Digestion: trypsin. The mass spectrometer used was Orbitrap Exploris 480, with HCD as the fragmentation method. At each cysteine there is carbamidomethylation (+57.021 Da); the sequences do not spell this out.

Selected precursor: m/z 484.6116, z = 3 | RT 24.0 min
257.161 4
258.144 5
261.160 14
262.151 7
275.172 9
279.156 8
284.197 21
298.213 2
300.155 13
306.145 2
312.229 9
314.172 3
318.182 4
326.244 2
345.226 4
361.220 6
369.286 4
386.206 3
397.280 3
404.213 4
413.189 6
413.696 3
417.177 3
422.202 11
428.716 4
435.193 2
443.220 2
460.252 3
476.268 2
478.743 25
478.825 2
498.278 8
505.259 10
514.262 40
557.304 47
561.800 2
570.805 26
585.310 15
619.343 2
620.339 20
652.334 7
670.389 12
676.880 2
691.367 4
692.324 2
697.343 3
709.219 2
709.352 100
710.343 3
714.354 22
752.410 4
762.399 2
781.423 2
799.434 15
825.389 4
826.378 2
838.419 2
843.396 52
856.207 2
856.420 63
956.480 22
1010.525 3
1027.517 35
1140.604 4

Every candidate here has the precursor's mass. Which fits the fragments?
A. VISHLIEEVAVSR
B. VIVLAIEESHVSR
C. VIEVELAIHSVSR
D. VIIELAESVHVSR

Candidate B.

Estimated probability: 0.99
Peak annotations: 262.15 -> y2, 361.22 -> y3, 498.28 -> y4, 585.31 -> y5, 714.35 -> y6, 843.40 -> y7, 422.20 -> y7^2, 956.48 -> y8, 478.74 -> y8^2, 1027.52 -> y9, 514.26 -> y9^2, 1140.60 -> y10, 570.81 -> y10^2, 620.34 -> y11^2, 676.88 -> y12^2, 312.23 -> b3, 825.39 -> y7-18, 826.38 -> y7-17, 505.26 -> y9-18^2, 561.80 -> y10-18^2, 284.20 -> VLA internal, 298.21 -> LAI internal, 314.17 -> AIE internal, 326.24 -> IVL internal, 397.28 -> IVLA internal
Further peaks fit a co-eluting peptide: IFGFTEQK, 2+, precursor 485.26. Ions: 261.16 -> b2, 275.17 -> y2, 318.18 -> b3, 404.21 -> y3, 652.33 -> y5, 709.35 -> y6, 856.42 -> y7